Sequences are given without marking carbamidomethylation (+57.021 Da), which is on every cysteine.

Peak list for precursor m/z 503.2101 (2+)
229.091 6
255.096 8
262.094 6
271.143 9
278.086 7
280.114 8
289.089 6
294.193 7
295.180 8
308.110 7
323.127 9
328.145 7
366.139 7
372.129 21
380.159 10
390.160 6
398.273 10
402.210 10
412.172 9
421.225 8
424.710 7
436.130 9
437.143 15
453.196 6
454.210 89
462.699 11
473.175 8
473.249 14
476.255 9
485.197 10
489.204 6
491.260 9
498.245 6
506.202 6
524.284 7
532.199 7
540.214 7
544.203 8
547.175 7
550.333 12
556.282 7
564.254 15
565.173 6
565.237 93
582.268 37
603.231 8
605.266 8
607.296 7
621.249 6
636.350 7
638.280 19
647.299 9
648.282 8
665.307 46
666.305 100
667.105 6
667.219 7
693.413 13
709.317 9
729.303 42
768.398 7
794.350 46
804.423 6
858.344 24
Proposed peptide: FEM(ox)QCFK (95%)
Modified residues: oxidation on M3
Molecular formula: C44H64N10O13S2
Precursor mass error: -3.9 ppm
Explained intensity: 41%
Bond coverage: 4 of 6
Neutral mass: 1004.406 Da
Fragment annotation: y3 454.210, y4 582.268, y5 729.303, y6 858.344, y4-NH3 565.237, y5-CH4SO 665.307, y6-CH4SO 794.350, M(ox)QC internal 436.130, EM(ox)QC internal 565.173

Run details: The sample was digested using trypsin. The instrument used was timsTOF Pro.